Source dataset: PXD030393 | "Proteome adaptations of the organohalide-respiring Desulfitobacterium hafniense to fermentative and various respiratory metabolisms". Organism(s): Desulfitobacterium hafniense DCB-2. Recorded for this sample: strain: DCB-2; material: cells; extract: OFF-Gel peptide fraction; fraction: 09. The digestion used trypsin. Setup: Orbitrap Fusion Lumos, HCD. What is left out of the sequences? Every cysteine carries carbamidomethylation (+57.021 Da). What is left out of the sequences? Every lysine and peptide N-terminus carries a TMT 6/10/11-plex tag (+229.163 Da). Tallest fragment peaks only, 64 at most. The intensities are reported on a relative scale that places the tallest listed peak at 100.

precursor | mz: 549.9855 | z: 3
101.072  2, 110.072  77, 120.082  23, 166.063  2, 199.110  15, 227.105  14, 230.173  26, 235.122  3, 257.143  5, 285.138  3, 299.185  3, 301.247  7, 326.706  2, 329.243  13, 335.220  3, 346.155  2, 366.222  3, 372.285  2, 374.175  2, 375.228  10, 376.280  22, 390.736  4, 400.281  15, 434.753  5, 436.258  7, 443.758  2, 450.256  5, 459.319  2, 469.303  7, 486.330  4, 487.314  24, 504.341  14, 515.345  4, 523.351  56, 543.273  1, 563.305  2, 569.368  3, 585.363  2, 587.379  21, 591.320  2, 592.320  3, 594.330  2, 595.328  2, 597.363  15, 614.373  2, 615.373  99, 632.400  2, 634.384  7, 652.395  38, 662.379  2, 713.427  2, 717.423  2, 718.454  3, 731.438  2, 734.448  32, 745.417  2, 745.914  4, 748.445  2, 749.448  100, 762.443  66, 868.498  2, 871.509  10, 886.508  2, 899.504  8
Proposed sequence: VASQFHPEFK - 99%
Mods: only the fixed ones
Calculated monoisotopic mass: 1646.9186 Da
Protein match: CTP synthase (pyrG, Q24MK9)
Position in protein: 502-511
Species: Desulfitobacterium hafniense
Neutral mass: 1646.935 Da
Termini: one end was not made by the enzyme
Assigned peaks: 101.072 Q immonium; 110.072 H immonium; 120.082 F immonium; 199.110 internal PE-CO; 227.105 internal PE; 230.173 tag ion; 235.122 internal HP; 257.143 internal FH-CO; 285.138 internal FH; 301.247 a1; 329.243 b1; 366.222 y4-H2O²⁺; 372.285 a2; 374.175 internal PEF; 375.228 y4²⁺; 376.280 y1; 400.281 b2; 434.753 y5-H2O²⁺; 443.758 y5²⁺; 450.256 b6²⁺; 459.319 a3; 469.303 b3-H2O; 487.314 b3; 523.351 y2; 563.305 b8²⁺; 587.379 a4; 597.363 b4-H2O; 615.373 b4; 634.384 y3-H2O; 652.395 y3; 731.438 y4-H2O; 734.448 a5; 745.417 b5-NH3; 749.448 y4; 762.443 b5; 868.498 y5-H2O; 871.509 a6; 886.508 y5; 899.504 b6